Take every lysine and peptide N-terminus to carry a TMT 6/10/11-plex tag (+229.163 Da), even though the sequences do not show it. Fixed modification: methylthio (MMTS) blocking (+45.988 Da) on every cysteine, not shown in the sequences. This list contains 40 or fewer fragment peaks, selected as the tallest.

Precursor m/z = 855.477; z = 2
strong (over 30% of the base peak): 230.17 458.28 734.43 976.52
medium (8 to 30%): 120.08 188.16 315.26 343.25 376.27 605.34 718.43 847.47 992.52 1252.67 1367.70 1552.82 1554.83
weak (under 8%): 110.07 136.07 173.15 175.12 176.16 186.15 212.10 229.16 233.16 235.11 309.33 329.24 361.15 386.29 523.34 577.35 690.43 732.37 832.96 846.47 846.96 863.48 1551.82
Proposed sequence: LDFIEEPNFK
Certainty: 0.99
Modified residues: only the fixed ones
Explained intensity: 82%
Bond coverage: 8 of 9
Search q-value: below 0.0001
Precursor neutral mass: 1708.939 Da
Labelled peaks: {"376.27": "y1", "523.34": "y2", "734.43": "y4", "863.48": "y5", "992.52": "y6", "1252.67": "y8", "1367.70": "y9", "343.25": "b1", "458.28": "b2", "605.34": "b3", "718.43": "b4", "847.47": "b5", "976.52": "b6", "315.26": "a1", "577.35": "a3", "690.43": "a4", "846.47": "precursor-H2O++", "846.96": "precursor-NH3++", "212.10": "PN internal", "120.08": "imm(F)", "230.17": "tag ion"}

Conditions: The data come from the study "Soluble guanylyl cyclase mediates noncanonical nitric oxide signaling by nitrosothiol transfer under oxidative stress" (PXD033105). Species listed for the study: Mus musculus and Rattus norvegicus. The enzyme used for digestion was trypsin. Acquisition instrument: Q Exactive HF.